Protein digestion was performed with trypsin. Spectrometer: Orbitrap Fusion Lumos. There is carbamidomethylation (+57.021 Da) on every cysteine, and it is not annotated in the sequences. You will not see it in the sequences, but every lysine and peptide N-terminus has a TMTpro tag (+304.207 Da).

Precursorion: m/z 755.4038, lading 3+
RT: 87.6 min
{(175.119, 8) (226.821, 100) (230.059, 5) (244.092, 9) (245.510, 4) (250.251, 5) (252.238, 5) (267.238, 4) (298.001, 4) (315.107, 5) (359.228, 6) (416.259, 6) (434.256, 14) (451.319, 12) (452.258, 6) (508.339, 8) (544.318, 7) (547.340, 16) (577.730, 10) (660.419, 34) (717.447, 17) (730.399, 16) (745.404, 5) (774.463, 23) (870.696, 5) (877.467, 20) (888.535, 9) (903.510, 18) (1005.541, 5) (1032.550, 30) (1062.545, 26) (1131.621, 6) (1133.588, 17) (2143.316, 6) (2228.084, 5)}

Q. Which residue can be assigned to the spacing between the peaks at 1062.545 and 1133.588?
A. For a gap of 71.043, the match is alanine (A), with residue mass 71.037.

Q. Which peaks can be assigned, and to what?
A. 175.12: y1 +R, 416.26: y3 +QL, 544.32: y4 +Q, 730.40: y5 +W, 877.47: y6 +F, 1062.55: y8 +GQ, 1133.59: y9 +A, 434.26: b1 +E, 547.34: b2 +L, 660.42: b3 +L, 717.45: b4 +G, 774.46: b5 +G, 903.51: b6 +E, 1032.55: b7 +E, 1131.62: b8 +V, 244.09: int. GGE

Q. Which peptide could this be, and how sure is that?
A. ELLGGEEVAGQFWQQLR, near certain

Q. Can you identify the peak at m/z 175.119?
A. The peak at m/z 175.119 is the ion y1, which here means the last residue (R), charge 1+.